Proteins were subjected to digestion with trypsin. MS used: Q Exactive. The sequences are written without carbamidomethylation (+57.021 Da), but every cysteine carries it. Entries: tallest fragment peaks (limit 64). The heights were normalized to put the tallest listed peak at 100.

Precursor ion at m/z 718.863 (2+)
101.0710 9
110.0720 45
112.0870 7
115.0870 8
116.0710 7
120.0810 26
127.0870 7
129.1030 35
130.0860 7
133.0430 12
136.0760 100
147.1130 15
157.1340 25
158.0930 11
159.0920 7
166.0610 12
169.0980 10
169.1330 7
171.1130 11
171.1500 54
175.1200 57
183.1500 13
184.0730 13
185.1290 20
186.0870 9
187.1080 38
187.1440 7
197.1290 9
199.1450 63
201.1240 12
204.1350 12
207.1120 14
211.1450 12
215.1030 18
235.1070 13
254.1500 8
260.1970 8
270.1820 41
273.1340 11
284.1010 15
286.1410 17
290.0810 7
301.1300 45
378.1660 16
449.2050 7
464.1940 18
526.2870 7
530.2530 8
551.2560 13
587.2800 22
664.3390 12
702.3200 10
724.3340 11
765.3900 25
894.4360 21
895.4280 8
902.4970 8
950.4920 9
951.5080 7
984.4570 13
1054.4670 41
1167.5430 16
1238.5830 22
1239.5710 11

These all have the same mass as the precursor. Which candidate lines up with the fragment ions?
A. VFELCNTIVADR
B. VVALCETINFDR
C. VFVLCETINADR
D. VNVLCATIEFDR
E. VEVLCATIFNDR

VVALCETINFDR, choice B. Number of matched b and y ions: 1 for A, 10 for B, 1 for C, 1 for D and 4 for E.

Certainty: almost certain, 99%
Fragment ions:
| m/z | ion |
|---|---|
| 199.1450 | b2 |
| 175.1200 | y1 |
| 171.1500 | a2 |
| 270.1820 | b3 |
| 1054.4670 | y8 |
| 120.0810 | Imm-F |
| 765.3900 | y6 |
| 1238.5830 | y10 |
| 894.4360 | y7 |
| 1167.5430 | y9 |
| 551.2560 | y4 |
| 664.3390 | y5 |
| 133.0430 | Imm-C(cam) |
| 158.0930 | y1-NH3 |
| 112.0870 | Imm-R-NH3 |